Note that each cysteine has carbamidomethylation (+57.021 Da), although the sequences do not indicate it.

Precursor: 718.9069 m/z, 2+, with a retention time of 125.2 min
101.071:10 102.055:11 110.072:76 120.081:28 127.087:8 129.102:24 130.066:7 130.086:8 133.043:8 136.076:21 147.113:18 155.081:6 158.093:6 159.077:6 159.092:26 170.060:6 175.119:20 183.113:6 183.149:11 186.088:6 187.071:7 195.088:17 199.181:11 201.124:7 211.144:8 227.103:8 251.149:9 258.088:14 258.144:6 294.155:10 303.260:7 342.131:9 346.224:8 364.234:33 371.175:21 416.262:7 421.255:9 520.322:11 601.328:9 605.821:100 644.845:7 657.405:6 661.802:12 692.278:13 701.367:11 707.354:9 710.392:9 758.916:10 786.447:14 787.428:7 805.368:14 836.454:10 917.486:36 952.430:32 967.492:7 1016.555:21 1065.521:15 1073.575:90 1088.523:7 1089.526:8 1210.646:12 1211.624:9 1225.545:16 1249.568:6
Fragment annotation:
175.119 y1
416.262 y4
657.405 y6
786.447 y7
917.486 y8
1016.555 y9
1073.575 y10
1210.646 y11
605.821 y11(2+)
364.234 b3
421.255 b4
520.322 b5
158.093 y1-NH3
346.224 b3-H2O
199.181 a2
710.392 p-NH3(2+)
195.088 internal-HG
251.149 internal-LH
294.155 internal-HGV
101.071 immonium Q
102.055 immonium E
110.072 immonium H
Putative peptide: LLHGVMEQLGIAR (prob. 99%)
Molecular formula: C63H109N19O17S; Share of listed intensity explained: 52%; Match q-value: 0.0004; Protein: Neuroendocrine protein 7B2 (SCG5, P05408); Protein positions: 43-55; Organism: Homo sapiens; Precursor neutral mass: 1435.799 Da; Residues whose order the peaks leave open: Q8-L9, G10-A12

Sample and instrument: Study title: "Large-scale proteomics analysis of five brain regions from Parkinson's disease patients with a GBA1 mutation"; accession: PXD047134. The sample was taken from Homo sapiens. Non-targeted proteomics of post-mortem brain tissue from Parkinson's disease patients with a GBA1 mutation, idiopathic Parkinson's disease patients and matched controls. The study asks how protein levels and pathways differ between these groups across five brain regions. Experimental condition: material: brain tissue; clinical group: idiopathic Parkinson's disease. The proteins were cleaved with trypsin. Run on Q Exactive HF, fragmented with HCD.